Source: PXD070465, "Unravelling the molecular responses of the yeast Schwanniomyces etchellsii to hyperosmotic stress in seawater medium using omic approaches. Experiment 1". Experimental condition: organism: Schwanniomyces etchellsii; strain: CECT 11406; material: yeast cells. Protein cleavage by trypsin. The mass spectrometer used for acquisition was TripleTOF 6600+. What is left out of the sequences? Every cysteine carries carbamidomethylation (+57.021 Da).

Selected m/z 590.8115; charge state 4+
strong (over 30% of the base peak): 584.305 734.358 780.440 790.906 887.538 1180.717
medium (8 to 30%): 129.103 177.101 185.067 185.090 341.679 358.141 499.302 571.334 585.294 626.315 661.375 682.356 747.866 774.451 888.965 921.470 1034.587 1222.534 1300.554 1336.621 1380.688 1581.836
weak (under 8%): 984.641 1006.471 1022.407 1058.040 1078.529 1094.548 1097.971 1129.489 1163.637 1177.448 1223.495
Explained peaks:
y1-H2O 129.103
b3 358.141
b5 584.305
y10^2 626.315
y12^2 734.358
b7 780.440
y13^2 790.906
y15^2 888.965
b18^2 1058.040
y11 1380.688
First choice: MPELIPVLSESMWDTKKEVK
Confidence: fairly confident
Not ruled out: none in contention
Mass error: +0.1 ppm
Matched intensity: 41%
Bonds covered: 7 of 19
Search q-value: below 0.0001
Observed mass: 2359.217 Da